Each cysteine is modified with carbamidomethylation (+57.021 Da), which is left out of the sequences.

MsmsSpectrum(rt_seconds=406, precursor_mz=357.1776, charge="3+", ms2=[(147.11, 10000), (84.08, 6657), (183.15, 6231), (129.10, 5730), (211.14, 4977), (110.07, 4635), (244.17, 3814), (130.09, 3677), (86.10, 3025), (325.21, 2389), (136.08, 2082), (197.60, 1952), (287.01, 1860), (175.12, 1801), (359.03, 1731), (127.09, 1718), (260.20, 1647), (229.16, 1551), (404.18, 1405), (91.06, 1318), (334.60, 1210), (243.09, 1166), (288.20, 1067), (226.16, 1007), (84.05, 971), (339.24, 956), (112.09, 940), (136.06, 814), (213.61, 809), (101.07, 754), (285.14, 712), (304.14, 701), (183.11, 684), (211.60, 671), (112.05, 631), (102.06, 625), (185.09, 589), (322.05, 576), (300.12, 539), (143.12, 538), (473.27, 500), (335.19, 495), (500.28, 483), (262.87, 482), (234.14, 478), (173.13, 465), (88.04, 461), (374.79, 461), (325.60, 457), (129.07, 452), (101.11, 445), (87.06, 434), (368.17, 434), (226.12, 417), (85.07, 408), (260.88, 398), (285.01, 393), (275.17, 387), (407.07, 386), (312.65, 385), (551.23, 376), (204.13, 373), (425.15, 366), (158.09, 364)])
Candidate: HFHANQTSK
Confidence: 99%
Modified residues: none | Mass error: +0.8 ppm | Matched intensity: 40% | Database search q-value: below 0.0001 | Organism: Homo sapiens | Precursor neutral mass: 1068.511 Da | Residues the ladder does not order: H1-F2, A4-N5
Fragment ions: imm. Q-NH3 84.05, imm. K-NH3 84.08, imm. N 87.06, imm. Q 101.07, imm. K 101.11, imm. H 110.07, y1-H2O 129.10, y1-NH3 130.09, y1 147.11, b3²⁺ 211.60, y2 234.14, b2 285.14, b5²⁺ 304.14, y3 335.19, b6²⁺ 368.17, b3-H2O 404.18

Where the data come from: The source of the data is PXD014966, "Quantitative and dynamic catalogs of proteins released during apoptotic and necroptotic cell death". The sample comes from Homo sapiens. Sample conditions: treatment: vehicle (DMSO); time: 7 h; method: label-free. The proteins had been digested by trypsin. Ions fragmented via HCD.